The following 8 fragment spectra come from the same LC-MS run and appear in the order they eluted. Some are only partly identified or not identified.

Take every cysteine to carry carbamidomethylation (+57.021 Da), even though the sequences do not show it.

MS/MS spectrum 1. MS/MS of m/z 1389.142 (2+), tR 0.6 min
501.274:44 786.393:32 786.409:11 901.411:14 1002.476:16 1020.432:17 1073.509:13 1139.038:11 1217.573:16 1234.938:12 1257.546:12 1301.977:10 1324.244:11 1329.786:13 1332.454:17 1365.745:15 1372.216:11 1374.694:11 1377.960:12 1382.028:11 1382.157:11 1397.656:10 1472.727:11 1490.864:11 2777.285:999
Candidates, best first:
- NMVTGAAQMDGAILVCAATDGPMPQTR picked at isotope +1 (prob. 25%)
- NMVTGAAQ(+0.98)MDGAILVCAATDGPMPQTR (prob. 20%)
- N(+0.98)MVTGAAQMDGAILVCAATDGPMPQTR (prob. 5%)
- something else (prob. 50%)
Annotation under the best match: 501.27 y4, 786.39 y7, 901.41 y8, 1002.48 y9, 1073.51 y10, 1472.73 b15

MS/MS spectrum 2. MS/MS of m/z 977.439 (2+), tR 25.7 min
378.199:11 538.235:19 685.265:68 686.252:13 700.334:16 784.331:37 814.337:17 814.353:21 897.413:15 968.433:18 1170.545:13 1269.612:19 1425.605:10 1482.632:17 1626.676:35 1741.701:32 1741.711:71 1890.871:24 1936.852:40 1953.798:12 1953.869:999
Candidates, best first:
- IVDGSGGGGGGNQ(+0.98)LVM(+15.99)CGSSK (prob. 55%)
- IVDGSGGGGGGN(+0.98)QLVM(+15.99)CGSSK (prob. 40%)
Localization is not certain.
From protein: Fibrobacter succinogenes major paralogous domain-containing protein (D1632_03365, A0A3M7LE72)
Annotation under the best match: 378.20 y4, 538.24 y5, 685.27 y6, 700.33 b9, 784.33 y7, 814.35 b11, 897.41 y8, 968.43 precursor-H2O^2, 1170.55 b14, 1269.61 b15, 1425.61 y15, 1482.63 y16, 1626.68 y18, 1741.71 y19, 1953.87 precursor

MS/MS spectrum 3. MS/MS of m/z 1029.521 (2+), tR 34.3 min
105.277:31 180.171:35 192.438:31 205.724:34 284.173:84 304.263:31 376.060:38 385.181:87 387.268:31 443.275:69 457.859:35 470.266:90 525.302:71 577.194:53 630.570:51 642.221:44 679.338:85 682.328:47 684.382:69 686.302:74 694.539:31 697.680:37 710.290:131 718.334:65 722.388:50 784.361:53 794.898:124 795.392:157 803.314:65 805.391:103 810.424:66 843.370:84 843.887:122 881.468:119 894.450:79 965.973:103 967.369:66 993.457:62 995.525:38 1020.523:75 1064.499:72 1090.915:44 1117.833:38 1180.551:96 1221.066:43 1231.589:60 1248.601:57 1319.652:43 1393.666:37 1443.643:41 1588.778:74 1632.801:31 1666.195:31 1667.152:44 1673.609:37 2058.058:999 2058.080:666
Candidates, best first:
- IINEPTAAALAYGMDKN(+0.98)HK (prob. 75%)
- something else (prob. 25%)
Annotation: 284.17 y2, 470.27 b4, 794.90 y15^2, 810.42 b8, 881.47 b9, 993.46 y8, 1020.52 precursor-H2O^2, 1064.50 y9, 1231.59 y11-NH3, 1248.60 y11, 1319.65 y12, 1588.78 y15

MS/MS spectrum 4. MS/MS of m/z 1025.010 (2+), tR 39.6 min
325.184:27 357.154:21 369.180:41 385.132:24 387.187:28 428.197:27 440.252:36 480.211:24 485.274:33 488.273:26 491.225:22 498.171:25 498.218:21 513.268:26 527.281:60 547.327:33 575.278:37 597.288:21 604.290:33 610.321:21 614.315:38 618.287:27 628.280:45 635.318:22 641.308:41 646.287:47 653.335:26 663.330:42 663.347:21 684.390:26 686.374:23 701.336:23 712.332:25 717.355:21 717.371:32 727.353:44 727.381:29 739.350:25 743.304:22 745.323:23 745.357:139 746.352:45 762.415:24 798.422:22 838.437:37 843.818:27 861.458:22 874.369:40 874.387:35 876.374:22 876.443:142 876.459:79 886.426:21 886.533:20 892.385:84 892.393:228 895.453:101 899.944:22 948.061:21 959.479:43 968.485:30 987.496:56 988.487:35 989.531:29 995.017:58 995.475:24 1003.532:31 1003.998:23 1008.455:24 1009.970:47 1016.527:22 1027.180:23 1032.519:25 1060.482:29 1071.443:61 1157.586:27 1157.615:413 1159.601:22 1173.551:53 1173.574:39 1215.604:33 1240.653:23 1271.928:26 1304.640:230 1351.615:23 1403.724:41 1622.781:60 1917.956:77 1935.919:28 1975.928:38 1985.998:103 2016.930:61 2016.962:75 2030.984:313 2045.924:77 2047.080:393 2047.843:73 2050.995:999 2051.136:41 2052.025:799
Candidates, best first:
- MQN(+0.98)GTLVM(+15.99)PAINVNDSVTK (prob. 80%)
- something else (prob. 20%)
Annotation: 387.19 N(+0.98)GTL internal, 628.28 b6-H2O, 646.29 b6, 663.33 y6, 727.35 b7-H2O, 745.36 b7, 874.39 b8-H2O, 876.44 y8, 892.39 b8, 895.45 y17^2, 959.48 y18^2, 989.53 y9, 1060.48 b10, 1157.62 y11, 1173.57 b11, 1240.65 y12-CH4SO, 1304.64 y12, 1403.72 y13, 1917.96 y18

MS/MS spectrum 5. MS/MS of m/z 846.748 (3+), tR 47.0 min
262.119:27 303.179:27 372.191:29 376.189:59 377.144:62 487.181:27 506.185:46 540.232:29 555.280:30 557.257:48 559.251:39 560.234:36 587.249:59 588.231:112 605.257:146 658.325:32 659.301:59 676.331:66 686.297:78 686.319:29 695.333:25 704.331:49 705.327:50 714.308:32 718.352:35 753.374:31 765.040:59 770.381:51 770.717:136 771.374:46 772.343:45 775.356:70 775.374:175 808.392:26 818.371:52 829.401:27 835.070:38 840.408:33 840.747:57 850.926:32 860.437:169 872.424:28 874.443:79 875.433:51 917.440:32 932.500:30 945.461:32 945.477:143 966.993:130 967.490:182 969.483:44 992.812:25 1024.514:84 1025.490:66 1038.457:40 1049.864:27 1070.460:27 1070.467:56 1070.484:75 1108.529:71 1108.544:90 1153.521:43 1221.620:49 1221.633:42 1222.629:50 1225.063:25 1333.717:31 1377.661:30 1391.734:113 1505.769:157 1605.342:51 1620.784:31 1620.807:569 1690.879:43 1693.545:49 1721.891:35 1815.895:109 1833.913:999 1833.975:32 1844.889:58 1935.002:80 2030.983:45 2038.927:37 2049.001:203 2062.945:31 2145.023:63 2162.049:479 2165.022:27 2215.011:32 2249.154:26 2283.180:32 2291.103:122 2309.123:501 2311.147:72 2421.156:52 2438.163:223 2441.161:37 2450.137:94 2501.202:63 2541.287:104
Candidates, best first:
- VEFNDVNVDNGILYAVGGDKN(+0.98)GAR picked at isotope +1 (prob. 90%)
Cleavages seen: 17 of 23
Annotation: 262.12 FN internal, 303.18 y3, 372.19 KN(+0.98)GA internal, 376.19 b3, 587.25 b5-H2O, 588.23 b5-NH3, 605.26 b5, 676.33 a6, 686.32 b6-H2O, 704.33 b6, 718.35 y7, 770.38 y22^3, 770.72 y22^3+i, 775.37 y8, 818.37 b7, 840.41 precursor-H2O^3, 840.75 precursor-NH3^3, 860.44 y17^2, 874.44 y9, 917.44 b8, 945.48 y10, 966.99 y19^2, 967.49 y19^2+i, 1024.51 y20^2, 1108.54 y11, 1221.62 y12, 1222.63 y12+i, 1391.73 y14, 1505.77 y15, 1620.81 y16, 1815.90 y18-H2O, 1833.91 y18, 2030.98 y20-NH3, 2145.02 y21-NH3, 2162.05 y21, 2291.10 y22-H2O, 2309.12 y22, 2421.16 y23-NH3, 2438.16 y23

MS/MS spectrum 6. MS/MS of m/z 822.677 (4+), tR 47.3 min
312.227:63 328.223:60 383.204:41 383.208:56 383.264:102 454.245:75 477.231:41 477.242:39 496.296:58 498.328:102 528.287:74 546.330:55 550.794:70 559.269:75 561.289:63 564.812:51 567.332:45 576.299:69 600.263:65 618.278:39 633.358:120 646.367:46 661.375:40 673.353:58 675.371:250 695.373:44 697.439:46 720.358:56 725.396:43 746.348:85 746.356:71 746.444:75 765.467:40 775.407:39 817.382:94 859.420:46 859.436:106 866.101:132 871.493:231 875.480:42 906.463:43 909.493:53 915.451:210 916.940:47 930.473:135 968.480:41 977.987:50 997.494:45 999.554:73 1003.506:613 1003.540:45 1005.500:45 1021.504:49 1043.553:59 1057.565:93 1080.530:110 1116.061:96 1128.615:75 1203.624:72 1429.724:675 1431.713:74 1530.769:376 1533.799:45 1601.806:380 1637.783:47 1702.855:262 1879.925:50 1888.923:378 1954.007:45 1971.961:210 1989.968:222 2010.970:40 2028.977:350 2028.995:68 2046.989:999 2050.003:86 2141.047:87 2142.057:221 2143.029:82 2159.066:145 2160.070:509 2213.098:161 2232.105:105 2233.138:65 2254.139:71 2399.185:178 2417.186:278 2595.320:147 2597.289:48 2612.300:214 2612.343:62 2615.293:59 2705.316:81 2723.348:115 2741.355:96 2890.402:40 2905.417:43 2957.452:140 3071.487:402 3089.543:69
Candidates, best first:
- VVIAYEPVWAIGTGETATPEQ(+0.98)AQEIHAHIR (prob. 90%)
- VVIAYEPVWAIGTGETATPEQAQ(+0.98)EIHAHIR (prob. 10%)
Localization is not certain.
Cleavages seen: 21 of 29 | From protein: Triosephosphate isomerase (tpiA, A0A3M7L7U7)
Annotation under the best match: 312.23 b3, 383.21 PVW internal, 383.26 b4, 454.25 PVWA internal, 477.24 y12^3, 496.30 y4, 546.33 b5, 567.33 PVWAI internal, 633.36 y5, 675.37 b6, 746.44 y6, 871.49 b8, 875.48 y7, 1003.54 y8, 1057.57 b9, 1080.53 y20^2, 1116.06 y21^2, 1128.62 b10, 1203.62 y10, 1429.72 y12, 1530.77 y13, 1601.81 y14, 1702.86 y15, 1888.92 y17, 1971.96 y18-H2O, 1989.97 y18, 2028.98 y19-H2O, 2046.99 y19, 2142.06 y20-H2O, 2143.03 y20-NH3, 2160.07 y20, 2213.10 y21-H2O, 2399.19 y22-H2O, 2417.19 y22, 2595.32 y24-H2O, 2905.42 y26, 3089.54 y28

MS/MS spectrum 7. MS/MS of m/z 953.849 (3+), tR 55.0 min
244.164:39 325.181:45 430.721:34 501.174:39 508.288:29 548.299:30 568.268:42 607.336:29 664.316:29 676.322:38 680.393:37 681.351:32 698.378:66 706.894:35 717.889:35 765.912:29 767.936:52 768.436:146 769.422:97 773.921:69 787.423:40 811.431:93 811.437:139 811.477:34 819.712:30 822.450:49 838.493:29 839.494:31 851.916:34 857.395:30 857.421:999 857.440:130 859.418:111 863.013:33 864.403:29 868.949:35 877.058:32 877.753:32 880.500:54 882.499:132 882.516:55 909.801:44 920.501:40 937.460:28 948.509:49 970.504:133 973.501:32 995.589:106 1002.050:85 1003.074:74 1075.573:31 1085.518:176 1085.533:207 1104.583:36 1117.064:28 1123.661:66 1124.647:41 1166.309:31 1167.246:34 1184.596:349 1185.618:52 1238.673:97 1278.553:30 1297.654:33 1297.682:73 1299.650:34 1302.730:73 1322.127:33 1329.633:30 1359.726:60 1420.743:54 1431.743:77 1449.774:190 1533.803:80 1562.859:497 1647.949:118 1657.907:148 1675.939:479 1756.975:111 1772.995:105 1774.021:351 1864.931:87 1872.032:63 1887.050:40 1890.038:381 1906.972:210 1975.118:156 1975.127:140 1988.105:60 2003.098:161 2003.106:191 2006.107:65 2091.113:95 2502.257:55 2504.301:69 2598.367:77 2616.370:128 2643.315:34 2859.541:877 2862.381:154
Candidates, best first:
- IKNLNDALIQN(+0.98)PNLLVDIPCNELPK (prob. 80%)
- IKNLNDALIQ(+0.98)NPNLLVDIPCNELPK (prob. 15%)
Localization is not certain.
From protein: Uncharacterized protein (D1632_12735, A0A3M7L8Y0)
Annotation under the best match: 244.16 y2, 501.17 PCNE internal, 681.35 b6-NH3, 698.38 b6, 769.42 b7, 811.44 y14^2, 857.42 y7, 868.95 y15^2, 882.50 b8, 970.50 y8, 995.59 b9, 1002.05 b18^2, 1085.53 y9, 1123.66 b10, 1184.60 y10, 1238.67 b11, 1297.68 y11, 1431.74 b13-H2O, 1449.77 b13, 1562.86 b14, 1647.95 a15, 1657.91 b15-H2O, 1675.94 b15, 1756.98 b16-H2O, 1864.93 y16, 1872.03 b17-H2O, 1890.04 b17, 1975.12 a18, 2003.11 b18, 2091.11 y18, 2504.30 y22, 2598.37 b23-H2O, 2616.37 b23, 2859.54 precursor

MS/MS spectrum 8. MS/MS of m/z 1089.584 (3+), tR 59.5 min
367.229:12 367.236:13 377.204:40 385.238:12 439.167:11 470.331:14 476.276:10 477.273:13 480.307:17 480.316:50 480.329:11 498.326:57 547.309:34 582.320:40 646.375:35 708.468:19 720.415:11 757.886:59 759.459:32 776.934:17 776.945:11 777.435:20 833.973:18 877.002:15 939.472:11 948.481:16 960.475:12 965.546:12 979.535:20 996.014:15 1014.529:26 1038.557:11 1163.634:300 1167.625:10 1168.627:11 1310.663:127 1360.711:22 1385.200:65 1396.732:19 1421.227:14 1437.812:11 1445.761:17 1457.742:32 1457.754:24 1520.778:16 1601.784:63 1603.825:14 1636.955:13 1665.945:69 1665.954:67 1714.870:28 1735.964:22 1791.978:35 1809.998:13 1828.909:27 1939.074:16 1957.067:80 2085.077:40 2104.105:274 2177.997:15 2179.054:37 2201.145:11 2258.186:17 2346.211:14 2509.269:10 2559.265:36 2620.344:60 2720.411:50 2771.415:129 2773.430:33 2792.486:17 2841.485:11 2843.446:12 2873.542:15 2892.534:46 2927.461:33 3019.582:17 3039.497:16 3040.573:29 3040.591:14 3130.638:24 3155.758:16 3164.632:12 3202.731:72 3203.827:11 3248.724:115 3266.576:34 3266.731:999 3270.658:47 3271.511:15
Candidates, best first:
- LILSAPLGSN(+0.98)KTEINLSGFM(+15.99)PGSYIVAVETK (prob. 50%)
- LILSAPLGSNKTEIN(+0.98)LSGFM(+15.99)PGSYIVAVETK (prob. 40%)
Localization is not certain.
From protein: T9SS C-terminal target domain-containing protein (D1632_17685, A0A3M7L5X6)
Annotation under the best match: 377.20 y3, 439.17 SGFM(+15.99) internal, 470.33 a5, 476.28 y4, 480.32 b5-H2O, 498.33 b5, 547.31 y5, 582.32 y11^2, 646.38 y6, 708.47 b7, 757.89 y14^2, 759.46 y7, 776.93 b15^2, 777.44 b15^2+i, 877.00 b17^2, 1163.63 y11, 1310.66 y12, 1360.71 b26^2, 1385.20 y26^2, 1445.76 b28^2, 1457.74 y13, 1520.78 y29^2, 1601.78 y15, 1665.95 b16, 1714.87 y16, 1735.96 b17-NH3, 1791.98 b18-H2O, 1810.00 b18, 1828.91 y17, 1939.07 b19-H2O, 1957.07 b19, 2104.11 b20, 2201.15 b21, 2258.19 b22, 2559.27 y24, 2720.41 b26, 2773.43 b27-H2O, 2873.54 b28-NH3, 2927.46 y28, 3019.58 b29, 3040.57 y29, 3266.73 precursor

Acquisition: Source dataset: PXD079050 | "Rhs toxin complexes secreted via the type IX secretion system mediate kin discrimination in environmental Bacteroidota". Organism of origin: Chryseobacterium nematophagum. Conditions of this sample: material: culture supernatant (secreted proteins); genotype: wild type; time: overnight culture; extract: TCA precipitation. Protease: trypsin. What were the spectra measured on? timsTOF HT.